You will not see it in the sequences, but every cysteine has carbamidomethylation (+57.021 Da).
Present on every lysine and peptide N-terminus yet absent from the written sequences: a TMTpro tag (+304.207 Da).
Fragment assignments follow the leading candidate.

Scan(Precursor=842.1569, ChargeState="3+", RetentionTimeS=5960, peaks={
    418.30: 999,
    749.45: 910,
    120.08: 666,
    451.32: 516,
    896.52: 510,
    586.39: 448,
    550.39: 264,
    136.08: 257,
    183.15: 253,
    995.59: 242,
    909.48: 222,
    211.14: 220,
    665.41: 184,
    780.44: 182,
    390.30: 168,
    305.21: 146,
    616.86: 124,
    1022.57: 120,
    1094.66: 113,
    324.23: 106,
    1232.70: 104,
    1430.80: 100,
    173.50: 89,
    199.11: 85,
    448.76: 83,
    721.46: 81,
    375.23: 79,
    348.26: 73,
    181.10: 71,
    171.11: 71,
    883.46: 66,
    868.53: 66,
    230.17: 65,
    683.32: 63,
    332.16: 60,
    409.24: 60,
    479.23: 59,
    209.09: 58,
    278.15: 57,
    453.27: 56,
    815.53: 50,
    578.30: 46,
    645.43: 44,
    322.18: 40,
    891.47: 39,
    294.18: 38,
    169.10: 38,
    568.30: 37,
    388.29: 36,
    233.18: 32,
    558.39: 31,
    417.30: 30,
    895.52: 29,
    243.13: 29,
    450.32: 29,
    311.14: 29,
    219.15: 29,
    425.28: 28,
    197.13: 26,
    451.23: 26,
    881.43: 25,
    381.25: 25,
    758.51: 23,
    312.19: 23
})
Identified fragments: 451.32 y1 | 550.39 y2 | 665.41 y3 | 780.44 y4 | 909.48 y5 | 1022.57 y6 | 1232.70 y8 | 616.86 y8++ | 1430.80 y10 | 418.30 b1 | 586.39 b3 | 749.45 b4 | 896.52 b5 | 995.59 b6 | 1094.66 b7 | 891.47 y5-H2O | 390.30 a1 | 558.39 a3 | 721.46 a4 | 868.53 a5 | 169.10 int(PA) | 171.11 int(PT-CO) | 181.10 int(PT-H2O) | 183.15 int(PL-CO) | 197.13 int(VP) | 199.11 int(PT) | 211.14 int(PL) | 243.13 int(LE) | 294.18 int(TPL-H2O) | 311.14 int(YF) | 312.19 int(TPL) | 324.23 int(PLL) | 332.16 int(PAY) | 409.24 int(PTPL) | 425.28 int(TPLL) | 453.27 int(PLLE) | 479.23 int(PAYF) | 568.30 int(PLLED) | 578.30 int(PAYFV) | 683.32 int(PLLEDD) | 120.08 immonium F | 136.08 immonium Y | 305.21 whole tag
Peptide candidates: {"LPAYFVVPTPLLEDDVK": "near certain"}
Modified residues: only the fixed ones
Molecular formula: C108[13C]14H192N20[15N]4O32
Calculated mass: 2523.4486 Da
Mass error: +0.1 ppm
Intensity explained: 89%
Bonds covered: 13 of 16
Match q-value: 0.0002
Observed mass: 2523.449 Da
Order not shown by the fragments: P2-A3, P8-T9, P10-L11

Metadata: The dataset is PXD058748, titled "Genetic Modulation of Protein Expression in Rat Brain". The sample was sourced from Rattus norvegicus. Sample details: material: whole brain. The proteins had been digested by trypsin. Instrument: Orbitrap Fusion (fragmentation by HCD).